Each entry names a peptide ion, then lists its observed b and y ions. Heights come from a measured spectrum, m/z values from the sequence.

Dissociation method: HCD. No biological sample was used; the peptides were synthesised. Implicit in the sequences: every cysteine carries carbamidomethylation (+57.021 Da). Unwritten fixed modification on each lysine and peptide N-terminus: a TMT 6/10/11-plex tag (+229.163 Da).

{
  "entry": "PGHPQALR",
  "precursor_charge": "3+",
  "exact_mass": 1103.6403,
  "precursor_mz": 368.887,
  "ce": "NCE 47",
  "mz_array": [175.119, 288.203, 327.223, 359.240, 384.244, 487.299, 521.303, 584.352],
  "intensity_array": [93, 9, 9, 27, 100, 29, 12, 15],
  "label": ["y1", "y2", "b1", "y3", "b2", "y4", "b3", "y5"]
}

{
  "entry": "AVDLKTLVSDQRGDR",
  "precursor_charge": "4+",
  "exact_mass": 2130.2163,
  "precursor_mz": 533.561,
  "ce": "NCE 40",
  "mz_array": [175.119, 252.138, 290.146, 301.207, 316.167, 347.167, 400.276, 493.326, 515.303, 539.648, 543.850, 573.797, 600.392, 611.013, 628.387, 649.926, 653.042, 693.442, 750.956],
  "intensity_array": [33, 2, 2, 8, 100, 10, 4, 12, 26, 11, 17, 1, 12, 2, 3, 7, 9, 4, 29],
  "label": ["y1", "y4^2", "y2", "b1", "y5^2", "y3", "b2", "b5^2", "b3", "y12^3", "b6^2", "y10^2", "b7^2", "y14^3", "b4", "b8^2", "b14^3", "b9^2", "b10^2"]
}

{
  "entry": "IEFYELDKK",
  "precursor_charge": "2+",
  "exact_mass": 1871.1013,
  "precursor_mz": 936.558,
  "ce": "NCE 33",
  "mz_array": [343.254, 376.276, 472.297, 619.365, 700.913, 733.534, 748.924, 765.434, 782.429, 848.561, 911.471, 961.645, 1024.555, 1090.687, 1139.582, 1253.751, 1400.819, 1529.862],
  "intensity_array": [41, 17, 49, 25, 6, 100, 4, 5, 13, 18, 29, 25, 12, 18, 57, 17, 20, 22],
  "label": ["b1", "y1", "b2", "b3", "y7^2", "y2", "b8^2", "y8^2", "b4", "y3", "b5", "y4", "b6", "y5", "b7", "y6", "y7", "y8"]
}

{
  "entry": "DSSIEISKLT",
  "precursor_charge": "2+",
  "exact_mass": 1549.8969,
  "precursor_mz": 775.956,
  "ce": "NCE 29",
  "mz_array": [345.197, 432.229, 519.261, 590.407, 632.345, 659.885, 677.440, 716.427, 761.388, 790.524, 874.472, 919.566, 961.504, 1032.650, 1119.682, 1206.714],
  "intensity_array": [45, 14, 17, 8, 16, 77, 19, 100, 24, 14, 11, 9, 4, 3, 4, 7],
  "label": ["b1", "b2", "b3", "y3", "b4", "b8^2", "y4", "b9^2", "b5", "y5", "b6", "y6", "b7", "y7", "y8", "y9"]
}

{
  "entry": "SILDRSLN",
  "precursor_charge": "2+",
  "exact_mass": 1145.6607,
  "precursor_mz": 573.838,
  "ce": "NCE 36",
  "mz_array": [133.061, 246.145, 317.202, 407.753, 430.286, 451.269, 489.278, 507.811, 543.370, 604.305, 658.397, 717.389, 830.473, 901.530],
  "intensity_array": [23, 9, 26, 56, 37, 45, 45, 43, 43, 7, 100, 14, 16, 9],
  "label": ["y1", "y2", "b1", "b5^2", "b2", "b6^2", "y4", "b7^2", "b3", "y5", "b4", "y6", "y7", "b6"]
}

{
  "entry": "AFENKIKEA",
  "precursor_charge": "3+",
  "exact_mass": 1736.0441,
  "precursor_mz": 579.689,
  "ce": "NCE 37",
  "mz_array": [301.207, 448.276, 523.852, 524.813, 576.355, 577.318, 580.874, 581.355, 645.395, 689.440, 691.361, 718.929, 1161.703],
  "intensity_array": [79, 33, 17, 69, 86, 54, 84, 79, 50, 40, 16, 100, 9],
  "label": ["b1", "b2", "y5^2", "b5^2", "y3", "b3", "y6^2", "b6^2", "y7^2", "y4", "b4", "y8^2", "b6"]
}

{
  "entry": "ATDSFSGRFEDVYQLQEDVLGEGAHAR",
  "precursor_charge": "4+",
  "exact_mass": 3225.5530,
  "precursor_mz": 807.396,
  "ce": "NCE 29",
  "mz_array": [175.119, 246.156, 349.172, 383.215, 405.714, 511.274, 517.282, 640.316, 641.313, 664.328, 697.338, 721.841, 771.375, 810.422, 852.907, 909.490, 916.936, 973.478, 1024.517, 1037.508, 1102.029, 1153.560, 1159.542, 1209.077, 1281.618, 1394.702],
  "intensity_array": [8, 4, 8, 4, 4, 21, 8, 8, 4, 4, 75, 38, 79, 54, 58, 17, 100, 46, 29, 17, 8, 21, 42, 12, 12, 4],
  "label": ["y1", "y2", "y7^2", "y3", "y8^2", "y5", "b3", "y6", "y12^2", "b10^2", "y7", "b11^2", "b12^2", "y8", "b13^2", "y9", "b14^2", "b15^2", "y10", "b16^2", "b17^2", "y11", "b18^2", "b19^2", "y12", "y13"]
}

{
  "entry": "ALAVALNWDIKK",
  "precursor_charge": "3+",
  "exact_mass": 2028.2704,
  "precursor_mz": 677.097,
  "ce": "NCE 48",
  "mz_array": [301.207, 367.270, 376.276, 414.291, 423.812, 481.326, 485.328, 574.366, 584.397, 631.387, 655.434, 687.929, 723.448, 733.534, 768.518, 846.618, 882.561, 961.645, 1147.724, 1183.667, 1261.767],
  "intensity_array": [90, 4, 41, 73, 20, 2, 100, 2, 55, 2, 40, 1, 1, 8, 8, 8, 6, 4, 2, 3, 1],
  "label": ["b1", "y2^2", "y1", "b2", "y3^2", "y4^2", "b3", "y5^2", "b4", "y6^2", "b5", "y7^2", "y8^2", "y2", "b6", "y3", "b7", "y4", "y5", "b9", "y6"]
}

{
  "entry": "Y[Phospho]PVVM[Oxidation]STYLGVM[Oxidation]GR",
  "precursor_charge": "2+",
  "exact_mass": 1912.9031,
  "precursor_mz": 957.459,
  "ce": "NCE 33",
  "mz_array": [175.119, 232.140, 379.176, 473.200, 535.266, 570.253, 648.350, 669.321, 721.363, 768.389, 811.413, 912.461, 915.425, 999.493, 1146.528, 1245.597, 1266.568, 1379.652, 1441.718, 1535.742],
  "intensity_array": [8, 6, 4, 100, 9, 3, 4, 14, 5, 20, 5, 5, 6, 5, 3, 2, 2, 4, 12, 1],
  "label": ["y1", "y2", "y3", "b1", "y5", "b2", "y6", "b3", "y13^2", "b4", "y7", "y8", "b5", "y9", "y10", "y11", "b8", "b9", "y13", "b11"]
}

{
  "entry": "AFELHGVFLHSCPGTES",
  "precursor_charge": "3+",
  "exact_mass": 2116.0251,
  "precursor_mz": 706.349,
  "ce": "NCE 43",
  "mz_array": [106.050, 235.092, 301.207, 336.140, 414.234, 442.745, 448.276, 490.214, 492.279, 565.813, 577.318, 617.282, 622.355, 650.245, 690.402, 690.885, 734.401, 827.461, 884.483, 983.551, 1130.620, 1243.704],
  "intensity_array": [9, 2, 16, 1, 39, 100, 20, 8, 55, 41, 87, 1, 10, 1, 59, 4, 2, 9, 13, 8, 7, 3],
  "label": ["y1", "y2", "b1", "y3", "b5^2", "b6^2", "b2", "y5", "b7^2", "b8^2", "b3", "y11^2", "b9^2", "y6", "b4", "b10^2", "b11^2", "b5", "b6", "b7", "b8", "b9"]
}

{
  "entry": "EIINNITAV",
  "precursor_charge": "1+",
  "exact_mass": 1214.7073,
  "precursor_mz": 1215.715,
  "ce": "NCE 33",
  "mz_array": [359.213, 472.297, 585.381, 699.424, 813.467, 926.551, 1027.599, 1098.636],
  "intensity_array": [51, 65, 51, 48, 100, 62, 31, 19],
  "label": ["b1", "b2", "b3", "b4", "b5", "b6", "b7", "b8"]
}

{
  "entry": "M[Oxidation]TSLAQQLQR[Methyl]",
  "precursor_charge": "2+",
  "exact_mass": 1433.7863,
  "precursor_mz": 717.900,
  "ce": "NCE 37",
  "mz_array": [189.135, 317.193, 377.206, 430.277, 558.336, 565.285, 678.369, 686.394, 749.406, 757.432, 870.516, 877.465, 957.548, 1005.524, 1058.595],
  "intensity_array": [13, 1, 3, 1, 1, 1, 4, 100, 3, 3, 3, 2, 14, 1, 7],
  "label": ["y1", "y2", "b1", "y3", "y4", "b3", "b4", "y5", "b5", "y6", "y7", "b6", "y8", "b7", "y9"]
}